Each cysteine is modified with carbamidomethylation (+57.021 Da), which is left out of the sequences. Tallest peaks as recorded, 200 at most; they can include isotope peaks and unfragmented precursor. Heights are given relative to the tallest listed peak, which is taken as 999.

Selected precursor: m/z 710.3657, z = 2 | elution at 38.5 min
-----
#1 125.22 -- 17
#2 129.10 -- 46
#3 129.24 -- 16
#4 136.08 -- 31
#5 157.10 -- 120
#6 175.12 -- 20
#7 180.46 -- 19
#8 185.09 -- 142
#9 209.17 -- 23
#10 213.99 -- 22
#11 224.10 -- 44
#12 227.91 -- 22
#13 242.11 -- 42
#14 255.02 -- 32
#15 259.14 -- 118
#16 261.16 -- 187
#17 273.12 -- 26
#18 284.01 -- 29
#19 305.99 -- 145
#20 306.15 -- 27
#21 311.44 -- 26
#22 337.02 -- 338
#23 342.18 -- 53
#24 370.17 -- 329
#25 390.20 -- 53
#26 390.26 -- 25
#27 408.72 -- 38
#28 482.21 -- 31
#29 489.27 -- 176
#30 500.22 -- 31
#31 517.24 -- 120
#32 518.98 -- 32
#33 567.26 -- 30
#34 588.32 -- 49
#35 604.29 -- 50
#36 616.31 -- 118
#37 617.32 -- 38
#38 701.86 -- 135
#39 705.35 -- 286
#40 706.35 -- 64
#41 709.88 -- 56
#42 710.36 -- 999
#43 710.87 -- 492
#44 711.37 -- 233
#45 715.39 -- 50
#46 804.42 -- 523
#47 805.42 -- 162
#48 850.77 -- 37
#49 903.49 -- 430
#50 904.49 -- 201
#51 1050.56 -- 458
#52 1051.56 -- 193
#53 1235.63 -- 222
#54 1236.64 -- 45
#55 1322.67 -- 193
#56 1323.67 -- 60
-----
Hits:
1. PSGQFVVTDVEGGK [almost certain, 99%]
Mods: none
Share of listed intensity explained: 84%
Bond coverage: 11 of 13
From protein: E3 ubiquitin-protein ligase TRIM32 (TRIM32, Q13049)
Residues: 479-492
Measured neutral mass: 1418.717 Da
Residues whose order the peaks leave open: G12-K14
Assignments: 129.10 = y(1)-H2O, 157.10 = a(2), 185.09 = b(2), 224.10 = b(3)-H2O, 242.11 = b(3), 261.16 = y(3), 273.12 = int. SGQ, 342.18 = a(4), 370.17 = b(4), 390.20 = y(4), 489.27 = y(5), 500.22 = b(5)-NH3, 517.24 = b(5), 604.29 = y(6), 616.31 = b(6), 617.32 = b(6) isotope, 701.86 = p-NH3 2+, 705.35 = y(7), 706.35 = y(7) isotope, 710.36 = p 2+, 710.87 = p 2+ isotope, 711.37 = p 2+ 2nd isotope, 715.39 = b(7), 804.42 = y(8), 805.42 = y(8) isotope, 903.49 = y(9), 904.49 = y(9) isotope, 1050.56 = y(10), 1051.56 = y(10) isotope, 1235.63 = y(12), 1236.64 = y(12) isotope, 1322.67 = y(13), 1323.67 = y(13) isotope

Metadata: The sample derives from Homo sapiens. Note that fragmentation was by HCD.